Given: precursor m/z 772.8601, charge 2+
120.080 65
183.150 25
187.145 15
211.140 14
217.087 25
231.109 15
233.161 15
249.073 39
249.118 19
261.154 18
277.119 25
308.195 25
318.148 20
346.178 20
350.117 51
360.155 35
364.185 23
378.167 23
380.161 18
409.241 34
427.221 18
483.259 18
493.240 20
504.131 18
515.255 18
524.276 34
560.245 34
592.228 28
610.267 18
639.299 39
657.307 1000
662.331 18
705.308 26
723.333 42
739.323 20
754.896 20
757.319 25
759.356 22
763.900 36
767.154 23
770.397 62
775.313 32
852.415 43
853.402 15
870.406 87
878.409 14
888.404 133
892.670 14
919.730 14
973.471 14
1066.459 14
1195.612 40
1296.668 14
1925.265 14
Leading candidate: FETFSYLPPLTDD
Conf.: 0.99
Elemental formula: C73H101N13O24 | Precursor mass error: -1.7 ppm | Matched intensity: 71% | Cleavages seen: 7 of 12 | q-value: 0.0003 | Neutral mass: 1543.706 Da | Termini: one end was not made by the enzyme
Assigned peaks: Imm-F 120.080; y2 249.073; b2 277.119; internal LPP 308.195; internal SYL-H2O 346.178; y3 350.117; b3-H2O 360.155; internal SYL 364.185; b3 378.167; internal PLTD 427.221; internal PPLTD 524.276; y5 560.245; y6-H2O 639.299; y6 657.307; b6-H2O 757.319; y7 770.397; b7-H2O 870.406; b7 888.404; b10 1195.612; b11 1296.668

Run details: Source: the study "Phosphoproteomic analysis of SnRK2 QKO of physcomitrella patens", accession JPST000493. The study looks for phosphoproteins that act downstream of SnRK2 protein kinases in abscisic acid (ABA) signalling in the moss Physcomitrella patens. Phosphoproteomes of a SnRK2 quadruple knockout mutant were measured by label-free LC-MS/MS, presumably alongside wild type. Experimental condition: organism: Physcomitrella patens. The enzyme used for digestion was trypsin. What were the spectra measured on? TripleTOF 5600.